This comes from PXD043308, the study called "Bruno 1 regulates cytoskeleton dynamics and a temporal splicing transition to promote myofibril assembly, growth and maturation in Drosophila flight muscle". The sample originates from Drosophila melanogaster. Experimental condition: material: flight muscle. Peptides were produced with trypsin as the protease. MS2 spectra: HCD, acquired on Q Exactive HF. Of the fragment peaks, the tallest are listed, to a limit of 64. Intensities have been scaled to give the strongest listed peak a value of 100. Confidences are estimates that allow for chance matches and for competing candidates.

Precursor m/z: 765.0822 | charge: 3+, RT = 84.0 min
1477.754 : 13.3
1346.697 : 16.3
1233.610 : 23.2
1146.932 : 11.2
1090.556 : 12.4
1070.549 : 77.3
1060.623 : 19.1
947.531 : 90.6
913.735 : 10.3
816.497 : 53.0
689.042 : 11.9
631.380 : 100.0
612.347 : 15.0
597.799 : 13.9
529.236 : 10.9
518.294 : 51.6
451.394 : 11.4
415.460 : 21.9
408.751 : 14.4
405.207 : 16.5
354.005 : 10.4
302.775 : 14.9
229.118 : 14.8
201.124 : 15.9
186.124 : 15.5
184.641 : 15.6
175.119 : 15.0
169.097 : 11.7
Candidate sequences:
1) LDLAGRDLTDYLMK(+57.02)ILTER: probable
Molecular formula: C100H169N27O32S; Calculated monoisotopic mass: 2292.2148 Da; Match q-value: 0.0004; Observed mass: 2292.225 Da; Order not fixed by the main ion series: L3-D10, T17-E18
Interpreted peaks:
175.119	y1+
201.124	a2+
229.118	b2+
405.207	y3+
408.751	y6++
518.294	y4+
612.347	y9++
631.380	y5+
689.042	y17+++
816.497	y6+
947.531	y7+
1060.623	y8+
1070.549	b10+
1090.556	y18++
1233.610	b11+
1346.697	b12+
1477.754	b13+